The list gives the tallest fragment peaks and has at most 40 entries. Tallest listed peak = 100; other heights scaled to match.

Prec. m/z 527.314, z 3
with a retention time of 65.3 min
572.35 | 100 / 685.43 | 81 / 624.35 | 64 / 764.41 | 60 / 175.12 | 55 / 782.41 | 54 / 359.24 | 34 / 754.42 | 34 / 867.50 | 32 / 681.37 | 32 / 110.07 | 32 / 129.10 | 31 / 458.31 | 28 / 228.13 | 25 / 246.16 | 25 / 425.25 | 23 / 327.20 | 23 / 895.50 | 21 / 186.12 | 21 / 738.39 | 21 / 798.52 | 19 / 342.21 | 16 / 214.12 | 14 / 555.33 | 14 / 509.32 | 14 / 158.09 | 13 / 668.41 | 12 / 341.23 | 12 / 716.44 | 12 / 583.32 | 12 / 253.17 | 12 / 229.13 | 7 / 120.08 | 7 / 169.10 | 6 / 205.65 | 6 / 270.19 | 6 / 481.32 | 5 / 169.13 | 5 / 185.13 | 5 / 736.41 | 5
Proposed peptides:
* IRAPADGTILNVLGR[Methyl] | low, 55%
Precursor neutral mass: 1578.920 Da
Peak labels:
* 246.16 = y_2
* 359.24 = y_3
* 458.31 = y_4
* 572.35 = y_5
* 685.43 = y_6
* 798.52 = y_7
* 270.19 = b_2
* 341.23 = b_3
* 509.32 = b_5
* 624.35 = b_6
* 681.37 = b_7
* 782.41 = b_8
* 895.50 = b_9
* 229.13 = y_2-NH3
* 342.21 = y_3-NH3
* 555.33 = y_5-NH3
* 668.41 = y_6-NH3
* 253.17 = b_2-NH3
* 764.41 = b_8-H2O
* 481.32 = a_5
* 754.42 = a_8
* 169.10 = internal AP
* 186.12 = internal NV-CO
* 214.12 = internal NV
* 228.13 = internal LN
* 327.20 = internal LNV

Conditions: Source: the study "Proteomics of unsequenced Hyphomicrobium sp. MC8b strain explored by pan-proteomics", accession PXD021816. Organism: Hyphomicrobium sp. MC8b. Protease used: trypsin. Data were collected on Q Exactive HF.